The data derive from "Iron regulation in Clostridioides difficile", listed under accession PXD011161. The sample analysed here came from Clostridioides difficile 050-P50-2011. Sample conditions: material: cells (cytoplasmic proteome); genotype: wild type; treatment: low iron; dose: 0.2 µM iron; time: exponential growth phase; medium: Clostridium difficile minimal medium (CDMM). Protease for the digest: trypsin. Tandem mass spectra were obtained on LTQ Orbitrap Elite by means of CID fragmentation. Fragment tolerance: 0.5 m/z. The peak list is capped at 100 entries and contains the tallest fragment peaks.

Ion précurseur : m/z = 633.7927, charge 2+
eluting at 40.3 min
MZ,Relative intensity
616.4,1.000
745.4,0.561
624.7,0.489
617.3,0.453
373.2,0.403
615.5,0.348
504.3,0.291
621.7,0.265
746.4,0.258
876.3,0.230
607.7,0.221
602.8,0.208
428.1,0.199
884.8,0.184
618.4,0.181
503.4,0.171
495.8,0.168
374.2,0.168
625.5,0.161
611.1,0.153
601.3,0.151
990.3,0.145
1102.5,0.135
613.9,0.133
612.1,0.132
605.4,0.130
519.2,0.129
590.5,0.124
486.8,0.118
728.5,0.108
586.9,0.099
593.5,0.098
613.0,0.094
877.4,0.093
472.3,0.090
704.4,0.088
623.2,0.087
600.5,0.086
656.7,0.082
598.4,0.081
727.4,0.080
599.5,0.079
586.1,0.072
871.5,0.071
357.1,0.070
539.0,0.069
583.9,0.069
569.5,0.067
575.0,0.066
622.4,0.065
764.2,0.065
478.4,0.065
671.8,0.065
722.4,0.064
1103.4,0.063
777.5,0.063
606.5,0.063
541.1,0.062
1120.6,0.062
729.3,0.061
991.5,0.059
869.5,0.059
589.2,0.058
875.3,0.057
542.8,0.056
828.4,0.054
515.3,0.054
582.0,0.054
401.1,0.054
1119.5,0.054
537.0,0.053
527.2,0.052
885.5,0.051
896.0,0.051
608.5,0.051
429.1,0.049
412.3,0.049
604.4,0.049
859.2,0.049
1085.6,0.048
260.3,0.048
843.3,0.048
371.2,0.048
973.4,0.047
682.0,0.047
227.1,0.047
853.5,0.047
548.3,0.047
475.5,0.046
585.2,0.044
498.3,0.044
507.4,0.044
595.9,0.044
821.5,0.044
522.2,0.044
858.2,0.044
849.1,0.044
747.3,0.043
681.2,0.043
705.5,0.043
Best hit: EFNMQNENLK [secure, 99%]
Elemental formula: C53H83N15O19S; Calculated mass: 1265.5710 Da; Error: -0.1 ppm; Intensity explained: 31%; Backbone bonds with an ion: 5 of 9; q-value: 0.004; Protein match: Chromosome partition protein Smc (smc, A0AB74R098); Residues: 443-452; Organism: Clostridioides difficile; Measured neutral mass: 1265.571 Da; Order not fixed by the main ion series: E1-F2, N3-M4, E7-N8, L9-K10
What each peak is: 745.4 y6, 624.7 prec-H2O 2+, 617.3 y5, 373.2 b3-H2O or y6 2+, 504.3 b4-H2O, 876.3 y7 or b7-NH3, 618.4 y5 isotope, 503.4 y4, 495.8 y8 2+, 990.3 y8 or b8-NH3, 1102.5 b9-H2O, 727.4 y6-H2O, 764.2 b6, 875.3 b7-H2O, 1119.5 y9-H2O, 260.3 y2, 973.4 y8-NH3, 522.2 b4